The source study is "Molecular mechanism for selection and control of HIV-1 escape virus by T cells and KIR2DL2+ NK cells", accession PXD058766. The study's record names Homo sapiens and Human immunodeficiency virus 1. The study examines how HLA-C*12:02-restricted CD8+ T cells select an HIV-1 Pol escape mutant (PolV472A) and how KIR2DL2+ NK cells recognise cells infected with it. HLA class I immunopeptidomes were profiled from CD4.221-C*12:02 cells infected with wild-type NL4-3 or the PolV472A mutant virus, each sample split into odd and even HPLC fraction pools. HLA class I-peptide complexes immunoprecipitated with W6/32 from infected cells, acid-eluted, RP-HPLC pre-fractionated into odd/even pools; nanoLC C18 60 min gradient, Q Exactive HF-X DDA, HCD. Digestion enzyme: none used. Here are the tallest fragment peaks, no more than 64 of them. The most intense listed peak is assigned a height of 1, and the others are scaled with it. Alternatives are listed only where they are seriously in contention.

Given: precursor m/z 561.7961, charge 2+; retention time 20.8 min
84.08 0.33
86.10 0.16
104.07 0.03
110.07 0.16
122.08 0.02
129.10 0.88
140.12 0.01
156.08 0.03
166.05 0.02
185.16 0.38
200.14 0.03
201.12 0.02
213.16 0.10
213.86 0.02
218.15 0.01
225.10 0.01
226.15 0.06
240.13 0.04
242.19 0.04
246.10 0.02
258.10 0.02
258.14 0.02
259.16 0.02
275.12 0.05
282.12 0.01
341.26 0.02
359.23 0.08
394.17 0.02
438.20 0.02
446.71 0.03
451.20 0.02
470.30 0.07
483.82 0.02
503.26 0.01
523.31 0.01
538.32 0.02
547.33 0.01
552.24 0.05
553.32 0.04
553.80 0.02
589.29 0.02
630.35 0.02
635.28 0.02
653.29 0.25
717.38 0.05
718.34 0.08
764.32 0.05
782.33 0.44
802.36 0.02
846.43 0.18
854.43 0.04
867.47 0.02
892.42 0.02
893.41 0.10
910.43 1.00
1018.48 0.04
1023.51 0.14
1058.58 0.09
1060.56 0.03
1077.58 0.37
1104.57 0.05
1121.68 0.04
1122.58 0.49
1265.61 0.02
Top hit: VIKETTREM(ox) (0.99)
Modified residues: oxidation on M9; Formula: C46H83N13O17S; Calculated mass: 1121.5751 Da; Mass error: +2.3 ppm; Intensity explained: 63%; Bonds covered: 7 of 8; From protein: Mitochondrial carrier homolog 2 (MTCH2, Q9Y6C9); Species: Homo sapiens; Neutral mass: 1121.578 Da; Order not fixed by the main ion series: R7-E8
Peaks accounted for:
ion	m/z
immonium K-NH3	84.08
immonium L/I	86.10
y(1)	166.05
a(2)	185.16
b(2)	213.16
internal KE-H2O	240.13
internal IK	242.19
internal KE	258.14
b(3)	341.26
y(7)-H2O++	446.71
y(3)	451.20
b(4)	470.30
y(8)-H2O++	503.26
y(4)	552.24
y(5)-CH4SO	589.29
y(5)-H2O	635.28
y(5)	653.29
y(6)-CH4SO	718.34
y(6)-H2O	764.32
y(6)	782.33
y(7)-CH4SO	846.43
y(7)-H2O	892.42
y(7)-NH3	893.41
y(7)	910.43
y(8)	1023.51
precursor	1122.58